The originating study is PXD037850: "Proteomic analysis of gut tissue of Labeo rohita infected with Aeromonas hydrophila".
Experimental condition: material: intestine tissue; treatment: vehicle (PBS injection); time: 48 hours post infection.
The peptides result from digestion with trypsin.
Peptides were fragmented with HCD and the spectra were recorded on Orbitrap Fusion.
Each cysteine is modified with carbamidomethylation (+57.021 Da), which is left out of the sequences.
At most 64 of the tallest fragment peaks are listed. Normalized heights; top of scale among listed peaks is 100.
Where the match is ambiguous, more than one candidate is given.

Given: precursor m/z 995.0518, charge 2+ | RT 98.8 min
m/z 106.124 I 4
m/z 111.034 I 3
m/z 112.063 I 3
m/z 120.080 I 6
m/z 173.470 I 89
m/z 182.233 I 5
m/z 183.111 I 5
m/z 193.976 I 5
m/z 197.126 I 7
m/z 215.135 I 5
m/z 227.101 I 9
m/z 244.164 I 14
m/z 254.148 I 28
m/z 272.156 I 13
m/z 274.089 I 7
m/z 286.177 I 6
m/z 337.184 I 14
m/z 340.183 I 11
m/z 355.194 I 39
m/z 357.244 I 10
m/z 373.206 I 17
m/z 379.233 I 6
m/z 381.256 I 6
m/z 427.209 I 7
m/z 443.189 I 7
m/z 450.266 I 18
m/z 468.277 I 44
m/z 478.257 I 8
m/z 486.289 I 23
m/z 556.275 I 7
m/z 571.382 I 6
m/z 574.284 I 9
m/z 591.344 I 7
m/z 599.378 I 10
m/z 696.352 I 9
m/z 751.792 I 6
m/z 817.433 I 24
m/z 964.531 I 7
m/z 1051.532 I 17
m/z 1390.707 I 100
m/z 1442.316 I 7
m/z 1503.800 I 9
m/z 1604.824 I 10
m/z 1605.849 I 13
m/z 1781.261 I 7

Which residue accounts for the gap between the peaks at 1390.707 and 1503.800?
Spacing 113.093 -> leucine or isoleucine (L/I), residue mass 113.084.

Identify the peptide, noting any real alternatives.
{"ISAITLPEISFPEISFPK": "strong, 95%"}

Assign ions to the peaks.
[(120.080, "immonium F"), (183.111, "b2-H2O"), (197.126, "internal IT-H2O"), (215.135, "internal IT"), (227.101, "internal PE"), (244.164, "y2"), (254.148, "b3-H2O"), (272.156, "b3"), (340.183, "internal LPE"), (373.206, "internal SAIT"), (468.277, "b5-H2O"), (478.257, "y4"), (486.289, "b5"), (574.284, "internal PEISF"), (591.344, "y5"), (599.378, "b6"), (817.433, "y7"), (1051.532, "y9"), (1390.707, "y12"), (1503.800, "y13"), (1604.824, "y14")]

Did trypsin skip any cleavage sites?
None were missed.